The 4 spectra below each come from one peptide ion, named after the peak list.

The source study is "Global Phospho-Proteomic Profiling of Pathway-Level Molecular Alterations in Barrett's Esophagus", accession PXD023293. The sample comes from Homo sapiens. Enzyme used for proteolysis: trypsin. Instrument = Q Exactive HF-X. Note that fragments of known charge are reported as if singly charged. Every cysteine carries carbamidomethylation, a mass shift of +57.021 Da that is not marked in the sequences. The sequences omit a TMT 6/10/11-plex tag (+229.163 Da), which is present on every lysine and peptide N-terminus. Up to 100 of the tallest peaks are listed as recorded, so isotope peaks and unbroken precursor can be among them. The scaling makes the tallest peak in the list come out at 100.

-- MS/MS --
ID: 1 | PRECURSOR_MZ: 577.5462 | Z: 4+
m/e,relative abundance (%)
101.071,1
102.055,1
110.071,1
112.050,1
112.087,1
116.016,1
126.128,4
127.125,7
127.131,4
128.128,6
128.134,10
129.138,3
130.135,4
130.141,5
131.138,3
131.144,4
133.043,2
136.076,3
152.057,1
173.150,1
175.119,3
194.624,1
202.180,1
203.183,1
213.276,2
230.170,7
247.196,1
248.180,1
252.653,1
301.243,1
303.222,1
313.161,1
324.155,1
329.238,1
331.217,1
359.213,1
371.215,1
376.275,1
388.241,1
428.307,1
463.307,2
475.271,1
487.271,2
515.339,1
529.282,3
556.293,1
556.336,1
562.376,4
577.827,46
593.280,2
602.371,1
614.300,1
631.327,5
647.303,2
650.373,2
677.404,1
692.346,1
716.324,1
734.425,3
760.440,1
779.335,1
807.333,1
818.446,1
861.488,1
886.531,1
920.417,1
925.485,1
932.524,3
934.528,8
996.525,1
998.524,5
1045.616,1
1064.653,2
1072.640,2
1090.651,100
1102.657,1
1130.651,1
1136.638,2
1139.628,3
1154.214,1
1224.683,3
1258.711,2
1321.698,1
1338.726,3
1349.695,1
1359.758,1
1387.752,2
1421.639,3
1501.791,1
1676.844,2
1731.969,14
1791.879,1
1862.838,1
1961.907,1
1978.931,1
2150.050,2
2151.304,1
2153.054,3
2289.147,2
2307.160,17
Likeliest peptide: VVSSQRPFQESSDNEGRR
Match confidence: fairly confident
Fragment annotation: 175.119 [y1 +R], 331.217 [y2 +R], 388.241 [y3 +G], 194.624 [y3++], 631.327 [y5 +NE], 920.417 [y8 +SSD], 1421.639 [y12], 1978.931 [y17], 329.238 [b1 +V], 428.307 [b2 +V], 515.339 [b3 +S], 602.371 [b4 +S], 886.531 [b6 +QR], 1130.651 [b8 +PF], 1258.711 [b9 +Q], 1387.752 [b10 +E], 1676.844 [b13 +SSD], 371.215 [y3-NH3], 614.300 [y5-NH3], 1862.838 [y16-NH3], 1961.907 [y17-NH3], 301.243 [a1], 1102.657 [a8], 1359.758 [a10], 2307.160 [p], 101.071 [immonium Q], 102.055 [immonium E], 112.087 [immonium R-NH3], 230.170 [whole tag], 126.128 [tag reporter], 127.125 [tag reporter], 127.131 [tag reporter], 128.128 [tag reporter], 128.134 [tag reporter], 129.138 [tag reporter], 130.135 [tag reporter], 130.141 [tag reporter], 131.138 [tag reporter], 131.144 [tag reporter]

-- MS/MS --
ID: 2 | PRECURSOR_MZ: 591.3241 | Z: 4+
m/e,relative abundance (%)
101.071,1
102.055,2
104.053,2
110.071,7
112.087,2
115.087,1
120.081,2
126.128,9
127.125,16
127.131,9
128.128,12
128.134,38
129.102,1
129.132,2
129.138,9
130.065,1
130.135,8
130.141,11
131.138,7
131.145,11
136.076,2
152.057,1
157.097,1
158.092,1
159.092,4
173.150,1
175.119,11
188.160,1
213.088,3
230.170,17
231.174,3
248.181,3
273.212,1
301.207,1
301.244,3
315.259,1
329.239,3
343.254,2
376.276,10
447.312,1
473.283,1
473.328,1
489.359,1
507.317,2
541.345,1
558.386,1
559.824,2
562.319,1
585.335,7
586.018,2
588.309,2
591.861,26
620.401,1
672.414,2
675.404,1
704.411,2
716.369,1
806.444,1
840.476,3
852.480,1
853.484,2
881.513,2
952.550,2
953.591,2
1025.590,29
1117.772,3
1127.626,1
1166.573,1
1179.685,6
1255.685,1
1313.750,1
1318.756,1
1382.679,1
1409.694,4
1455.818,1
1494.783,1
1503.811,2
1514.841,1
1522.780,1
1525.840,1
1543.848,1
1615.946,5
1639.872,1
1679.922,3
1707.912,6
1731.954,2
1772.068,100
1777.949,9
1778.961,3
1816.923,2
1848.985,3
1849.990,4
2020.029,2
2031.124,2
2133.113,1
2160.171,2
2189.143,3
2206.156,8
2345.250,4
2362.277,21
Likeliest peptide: LWCNSHRPELVRPALER
Match confidence: fairly confident
Fragment annotation: 175.119 [y1 +R], 585.335 [y5], 953.591 [y8 +LVR], 1179.685 [y10 +PE], 2020.029 [y16], 343.254 [b1 +L], 1409.694 [b9], 1522.780 [b10 +L], 1777.949 [b12 +VR], 158.092 [y1-NH3], 1318.756 [y11-NH3], 1455.818 [y12-NH3], 1816.923 [y15-NH3], 1166.573 [b7-NH3], 315.259 [a1], 1494.783 [a10], 2362.277 [p], 102.055 [immonium E], 110.071 [immonium H], 112.087 [immonium R-NH3], 159.092 [immonium W], 230.170 [whole tag], 126.128 [tag reporter], 127.125 [tag reporter], 127.131 [tag reporter], 128.128 [tag reporter], 128.134 [tag reporter], 129.132 [tag reporter], 129.138 [tag reporter], 130.135 [tag reporter], 130.141 [tag reporter], 131.138 [tag reporter], 131.145 [tag reporter], 231.174 [whole tag 13C], 1778.961 [b12 13C]

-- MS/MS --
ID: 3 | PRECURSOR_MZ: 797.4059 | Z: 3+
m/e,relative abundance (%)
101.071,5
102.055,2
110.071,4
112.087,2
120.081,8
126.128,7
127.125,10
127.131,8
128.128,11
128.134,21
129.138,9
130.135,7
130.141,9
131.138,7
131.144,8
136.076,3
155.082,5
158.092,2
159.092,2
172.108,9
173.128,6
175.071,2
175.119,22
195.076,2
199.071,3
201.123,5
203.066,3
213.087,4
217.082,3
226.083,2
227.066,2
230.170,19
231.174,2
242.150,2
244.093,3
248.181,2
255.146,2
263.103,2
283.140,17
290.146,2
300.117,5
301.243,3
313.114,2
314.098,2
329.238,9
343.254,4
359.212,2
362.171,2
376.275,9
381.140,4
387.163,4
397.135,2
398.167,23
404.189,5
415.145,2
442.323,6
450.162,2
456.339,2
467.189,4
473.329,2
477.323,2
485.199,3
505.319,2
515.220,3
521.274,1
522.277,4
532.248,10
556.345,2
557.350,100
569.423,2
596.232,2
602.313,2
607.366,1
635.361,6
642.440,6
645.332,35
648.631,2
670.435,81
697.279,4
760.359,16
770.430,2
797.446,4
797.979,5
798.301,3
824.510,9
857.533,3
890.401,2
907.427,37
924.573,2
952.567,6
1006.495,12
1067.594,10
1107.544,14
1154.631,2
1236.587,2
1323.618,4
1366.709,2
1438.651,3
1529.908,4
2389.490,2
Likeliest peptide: VLDIPGQDSETVFDIQNDR
Match confidence: confident
Fragment annotation: 175.119 [y1 +R], 290.146 [y2 +D], 404.189 [y3 +N], 532.248 [y4 +Q], 645.332 [y5 +I], 760.359 [y6 +D], 907.427 [y7 +F], 1006.495 [y8 +V], 1107.544 [y9 +T], 1236.587 [y10 +E], 1323.618 [y11 +S], 1438.651 [y12 +D], 329.238 [b1 +V], 442.323 [b2 +L], 557.350 [b3 +D], 670.435 [b4 +I], 824.510 [b6 +PG], 952.567 [b7 +Q], 1067.594 [b8 +D], 1154.631 [b9 +S], 158.092 [y1-NH3], 387.163 [y3-NH3], 515.220 [y4-NH3], 890.401 [y7-NH3], 1366.709 [b11-H2O], 301.243 [a1], 642.440 [a4], 924.573 [a7], 155.082 [internal PG], 173.128 [internal TV-CO], 175.071 [internal DS-CO], 199.071 [internal SE-H2O], 201.123 [internal TV], 203.066 [internal DS], 217.082 [internal SE], 242.150 [internal IQ], 244.093 [internal QD], 263.103 [internal FD], 283.140 [internal PGQ], 362.171 [internal VFD], 398.167 [internal PGQD], 485.199 [internal PGQDS], 101.071 [immonium Q], 102.055 [immonium E], 112.087 [immonium R-NH3], 120.081 [immonium F], 230.170 [whole tag], 126.128 [tag reporter], 127.125 [tag reporter], 127.131 [tag reporter], 128.128 [tag reporter], 128.134 [tag reporter], 129.138 [tag reporter], 130.135 [tag reporter], 130.141 [tag reporter], 131.138 [tag reporter], 131.144 [tag reporter], 231.174 [whole tag 13C]

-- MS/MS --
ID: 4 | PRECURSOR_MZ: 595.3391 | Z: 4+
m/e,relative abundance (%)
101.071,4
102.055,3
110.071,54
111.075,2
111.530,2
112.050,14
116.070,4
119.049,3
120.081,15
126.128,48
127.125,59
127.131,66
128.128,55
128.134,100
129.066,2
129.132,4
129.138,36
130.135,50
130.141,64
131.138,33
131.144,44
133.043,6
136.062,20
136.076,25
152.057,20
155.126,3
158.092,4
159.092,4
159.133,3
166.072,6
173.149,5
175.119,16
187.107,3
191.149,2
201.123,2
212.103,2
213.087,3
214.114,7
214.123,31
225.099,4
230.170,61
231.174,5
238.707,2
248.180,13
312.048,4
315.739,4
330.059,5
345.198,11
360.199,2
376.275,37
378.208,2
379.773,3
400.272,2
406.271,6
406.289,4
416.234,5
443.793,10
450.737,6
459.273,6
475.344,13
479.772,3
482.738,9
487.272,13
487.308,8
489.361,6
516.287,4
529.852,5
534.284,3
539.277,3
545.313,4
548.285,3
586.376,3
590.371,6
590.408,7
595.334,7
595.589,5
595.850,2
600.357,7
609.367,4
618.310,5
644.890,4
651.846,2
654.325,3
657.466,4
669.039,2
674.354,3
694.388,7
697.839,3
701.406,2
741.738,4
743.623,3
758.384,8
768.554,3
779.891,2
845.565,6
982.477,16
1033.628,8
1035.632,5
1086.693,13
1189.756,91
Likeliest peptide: KAVESLMAANEEKDR
Match confidence: fairly confident
Fragment annotation: 175.119 [y1 +R], 443.793 [b4++], 487.308 [b5++ +S], 1086.693 [b6 +L], 609.367 [b7++ +M], 644.890 [b8++ +A], 158.092 [y1-NH3], 595.334 [p++++], 102.055 [immonium E], 230.170 [whole tag], 126.128 [tag reporter], 127.125 [tag reporter], 127.131 [tag reporter], 128.128 [tag reporter], 128.134 [tag reporter], 129.132 [tag reporter], 129.138 [tag reporter], 130.135 [tag reporter], 130.141 [tag reporter], 131.138 [tag reporter], 131.144 [tag reporter], 231.174 [whole tag 13C], 595.589 [p++++ 13C]